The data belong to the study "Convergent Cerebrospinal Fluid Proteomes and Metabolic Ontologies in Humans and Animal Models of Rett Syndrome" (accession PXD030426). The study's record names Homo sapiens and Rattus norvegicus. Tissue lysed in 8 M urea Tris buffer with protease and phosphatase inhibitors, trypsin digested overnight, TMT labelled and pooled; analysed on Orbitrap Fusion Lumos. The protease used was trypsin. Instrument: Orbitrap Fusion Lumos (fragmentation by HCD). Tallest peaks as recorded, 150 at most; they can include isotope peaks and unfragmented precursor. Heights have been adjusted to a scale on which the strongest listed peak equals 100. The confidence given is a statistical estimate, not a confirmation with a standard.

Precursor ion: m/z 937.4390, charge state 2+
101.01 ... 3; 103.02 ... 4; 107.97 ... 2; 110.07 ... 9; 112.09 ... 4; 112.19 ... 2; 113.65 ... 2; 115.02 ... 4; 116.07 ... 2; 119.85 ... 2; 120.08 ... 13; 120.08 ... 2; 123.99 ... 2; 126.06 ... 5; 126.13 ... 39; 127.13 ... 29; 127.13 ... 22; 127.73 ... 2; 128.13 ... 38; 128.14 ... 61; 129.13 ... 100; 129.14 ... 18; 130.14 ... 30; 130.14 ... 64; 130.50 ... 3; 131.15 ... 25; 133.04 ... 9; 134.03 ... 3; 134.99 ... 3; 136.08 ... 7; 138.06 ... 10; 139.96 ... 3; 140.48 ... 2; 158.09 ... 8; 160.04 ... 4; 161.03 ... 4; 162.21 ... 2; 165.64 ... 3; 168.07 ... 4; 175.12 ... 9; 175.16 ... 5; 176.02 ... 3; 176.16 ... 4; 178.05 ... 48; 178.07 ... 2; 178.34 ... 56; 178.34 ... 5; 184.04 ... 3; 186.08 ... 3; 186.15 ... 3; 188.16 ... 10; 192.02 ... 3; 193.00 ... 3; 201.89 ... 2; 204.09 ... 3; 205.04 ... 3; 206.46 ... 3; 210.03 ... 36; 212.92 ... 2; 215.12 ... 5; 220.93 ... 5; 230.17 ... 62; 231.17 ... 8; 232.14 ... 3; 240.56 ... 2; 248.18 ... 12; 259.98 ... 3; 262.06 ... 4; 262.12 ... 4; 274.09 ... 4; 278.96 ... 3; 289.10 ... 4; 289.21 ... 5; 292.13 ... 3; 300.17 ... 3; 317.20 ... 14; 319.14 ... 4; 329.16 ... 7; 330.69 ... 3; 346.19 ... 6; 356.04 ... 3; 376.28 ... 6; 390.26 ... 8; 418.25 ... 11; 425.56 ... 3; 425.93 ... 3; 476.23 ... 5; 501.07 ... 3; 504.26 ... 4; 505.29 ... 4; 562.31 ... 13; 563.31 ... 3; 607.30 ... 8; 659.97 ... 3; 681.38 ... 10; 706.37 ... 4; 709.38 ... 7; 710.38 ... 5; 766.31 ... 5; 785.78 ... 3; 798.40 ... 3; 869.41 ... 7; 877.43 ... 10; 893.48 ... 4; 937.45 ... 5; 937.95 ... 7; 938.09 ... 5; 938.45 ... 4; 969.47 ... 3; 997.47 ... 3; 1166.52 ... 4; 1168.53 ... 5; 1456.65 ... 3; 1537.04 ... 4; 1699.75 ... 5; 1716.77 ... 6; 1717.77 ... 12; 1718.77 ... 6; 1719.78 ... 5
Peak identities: 112.09: immonium R-NH3, 120.08: immonium F, 126.13: reporter, 127.13: reporter, 127.13: reporter, 128.13: reporter, 128.14: reporter, 129.13: reporter, 129.14: reporter, 130.14: reporter, 130.14: reporter, 131.15: reporter, 133.04: immonium C(cam), 158.09: y1-NH3, 175.12: y1, 215.12: y2-NH3, 230.17: tag ion, 231.17: tag ion iso1, 232.14: y2, 262.12: GGF internal, 289.21: a1, 292.13: SGF internal, 317.20: b1, 319.14: GGFG internal, 329.16: y4-NH3, 346.19: y4, 390.26: a2, 418.25: b2, 476.23: y5-NH3, 505.29: b3, 562.31: b4, 563.31: b4 iso1, 607.30: y7, 681.38: a5, 706.37: y8, 709.38: b5, 710.38: b5 iso1, 869.41: b6, 877.43: y11, 937.45: parent^2, 937.95: parent^2 iso1, 938.45: parent^2 iso2, 969.47: a7, 997.47: b7, 1168.53: b10, 1456.65: y16
Putative peptide: (+229.16)-STSGFC(+57.02)QGGGVGGFGGGR
Confidence: highly likely
Alternatives: none close
Monoisotopic mass: 1872.8740 Da
Precursor error: -5.6 ppm
Cleavages seen: 12 of 17
Protein match: Keratin, type II cytoskeletal 1b (KRT77, Q7Z794)
Position in protein: 78-95
Observed mass: 1872.863 Da
Order not shown by the fragments: G12-F14